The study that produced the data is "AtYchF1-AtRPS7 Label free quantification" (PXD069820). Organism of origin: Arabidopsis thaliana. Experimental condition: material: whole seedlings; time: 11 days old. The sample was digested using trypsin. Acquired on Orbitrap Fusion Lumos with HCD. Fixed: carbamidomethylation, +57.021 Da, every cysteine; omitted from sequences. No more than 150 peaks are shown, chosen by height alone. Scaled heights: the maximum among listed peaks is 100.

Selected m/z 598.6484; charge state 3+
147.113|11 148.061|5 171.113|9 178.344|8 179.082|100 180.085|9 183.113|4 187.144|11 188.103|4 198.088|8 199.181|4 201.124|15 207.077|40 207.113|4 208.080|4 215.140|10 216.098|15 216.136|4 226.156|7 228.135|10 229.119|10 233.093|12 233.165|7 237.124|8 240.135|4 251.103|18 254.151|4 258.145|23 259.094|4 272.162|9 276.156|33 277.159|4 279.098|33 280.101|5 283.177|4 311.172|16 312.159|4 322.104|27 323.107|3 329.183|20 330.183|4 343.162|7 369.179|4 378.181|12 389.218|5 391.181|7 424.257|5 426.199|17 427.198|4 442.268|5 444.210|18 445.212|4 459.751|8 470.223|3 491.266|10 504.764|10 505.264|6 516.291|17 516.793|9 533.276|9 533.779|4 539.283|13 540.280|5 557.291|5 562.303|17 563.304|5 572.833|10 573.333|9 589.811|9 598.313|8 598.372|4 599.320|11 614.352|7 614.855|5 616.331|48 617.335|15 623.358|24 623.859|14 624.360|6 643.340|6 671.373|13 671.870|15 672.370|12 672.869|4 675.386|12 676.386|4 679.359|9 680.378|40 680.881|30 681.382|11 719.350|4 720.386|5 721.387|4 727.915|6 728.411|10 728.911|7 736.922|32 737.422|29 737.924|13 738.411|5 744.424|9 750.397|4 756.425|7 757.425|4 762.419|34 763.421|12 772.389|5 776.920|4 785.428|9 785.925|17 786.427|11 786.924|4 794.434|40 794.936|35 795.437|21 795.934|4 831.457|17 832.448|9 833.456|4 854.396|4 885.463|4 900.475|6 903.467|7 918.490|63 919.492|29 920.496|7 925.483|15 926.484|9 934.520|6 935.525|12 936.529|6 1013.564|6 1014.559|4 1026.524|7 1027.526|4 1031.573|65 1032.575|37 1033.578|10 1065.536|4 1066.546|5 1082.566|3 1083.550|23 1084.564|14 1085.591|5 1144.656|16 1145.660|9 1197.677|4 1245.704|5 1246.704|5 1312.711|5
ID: (carb)-YDLNTIISSKPKDEK (confidence 85%); alternatively another sequence or form (confidence 15%)
Mods: carbamylation on the N-terminus
Molecular formula: C78H128N20O28
Cleavages seen: 13 of 14
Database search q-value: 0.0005
Measured neutral mass: 1792.923 Da
Residues the ladder does not order: P11-K12
Assignments: 179.082 = a1; 1031.573 = y9; 918.490 = y8; 616.331 = y5; 680.378 = y12++; 794.434 = y14++; 207.077 = b1; 1032.575 = y9 isotope; 794.936 = y14++ isotope; 276.156 = y2; 736.922 = y13++; 680.881 = y12++ isotope; 737.422 = y13++ isotope; 919.492 = y8 isotope; 322.104 = b2; 623.358 = y11++; 258.145 = y2-H2O; 795.437 = y14++ 2nd isotope; 329.183 = internal LNT; 444.210 = internal DLNT; 785.925 = y14-NH3++; 831.457 = y7; 516.291 = y9++; 311.172 = internal LNT-H2O; 1144.656 = y10; 671.870 = y12-NH3++; 617.335 = y5 isotope; 216.098 = internal NT; 201.124 = internal IS; 623.859 = y11++ isotope; 671.373 = y12-H2O++; 737.924 = y13++ 2nd isotope; 672.370 = y12-NH3++ isotope; 681.382 = y12++ 2nd isotope; 147.113 = y1; 786.427 = y14-NH3++ isotope; 187.144 = internal TI-CO; 572.833 = y10++; 728.411 = y13-NH3++; 228.135 = internal LN; 1033.578 = y9 2nd isotope; 215.140 = internal TI; 229.119 = internal DL; 785.428 = y14-H2O++; 573.333 = y10++ isotope; 589.811 = b10++; 180.085 = a1 isotope; 516.793 = y9++ isotope; 1145.660 = y10 isotope; 744.424 = y6; 459.751 = y8++; 198.088 = internal NT-H2O; 391.181 = y3; 614.352 = y11-H2O++; 343.162 = internal DLN; 920.496 = y8 2nd isotope; 226.156 = internal KP; 728.911 = y13-NH3++ isotope; 624.360 = y11++ 2nd isotope; 1013.564 = y9-H2O; 727.915 = y13-H2O++; 900.475 = y8-H2O; 1245.704 = y11; 442.268 = internal LNTI; 614.855 = y11-H2O++ isotope; 1246.704 = y11 isotope; 188.103 = internal NT-CO; 1014.559 = y9-H2O isotope; 795.934 = y14++ 3rd isotope; 208.080 = b1 isotope; 216.136 = internal SK; 786.924 = y14-NH3++ 2nd isotope; 183.113 = internal IS-H2O; 277.159 = y2 isotope; 330.183 = internal LNT isotope; 445.212 = internal DLNT isotope; 672.869 = y12-NH3++ 2nd isotope; 323.107 = b2 isotope; 470.223 = internal PKDE